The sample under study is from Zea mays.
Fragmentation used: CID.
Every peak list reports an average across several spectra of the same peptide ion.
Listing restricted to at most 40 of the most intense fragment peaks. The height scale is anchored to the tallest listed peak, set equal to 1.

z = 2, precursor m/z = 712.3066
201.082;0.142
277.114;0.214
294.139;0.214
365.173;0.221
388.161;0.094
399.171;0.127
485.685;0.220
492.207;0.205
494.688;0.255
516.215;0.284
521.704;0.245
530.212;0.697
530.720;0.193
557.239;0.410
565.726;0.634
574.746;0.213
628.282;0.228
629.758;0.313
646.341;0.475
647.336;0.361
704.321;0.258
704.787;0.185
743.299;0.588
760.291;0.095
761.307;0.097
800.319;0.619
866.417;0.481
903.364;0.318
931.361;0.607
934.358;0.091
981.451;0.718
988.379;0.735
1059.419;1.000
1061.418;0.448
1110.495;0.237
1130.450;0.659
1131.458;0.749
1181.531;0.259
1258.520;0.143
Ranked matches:
1. FNHASADGMGAAQF (0.99)
Molecular formula: C61H86N18O20S
Calculated mass: 1422.5986 Da
Backbone bonds with an ion: 10 of 13
Residues whose order the peaks leave open: F1-H3, A4-S5
Explained peaks: b11 at 1059.42, b12 isotope at 1131.46, b10 at 988.38, b11^2 at 530.21, b12 at 1130.45, b12^2 at 565.73, b8 at 800.32, b9 at 931.36, b7 at 743.30, b5 at 557.24, a9 at 903.36, b13^2 at 629.76, b10^2 at 494.69, b11-NH3^2 at 521.70, b6 at 628.28, y3 at 365.17, b10-H2O^2 at 485.69, y2 at 294.14, y2-NH3 at 277.11, b11^2 isotope at 530.72, b13 at 1258.52, b3 at 399.17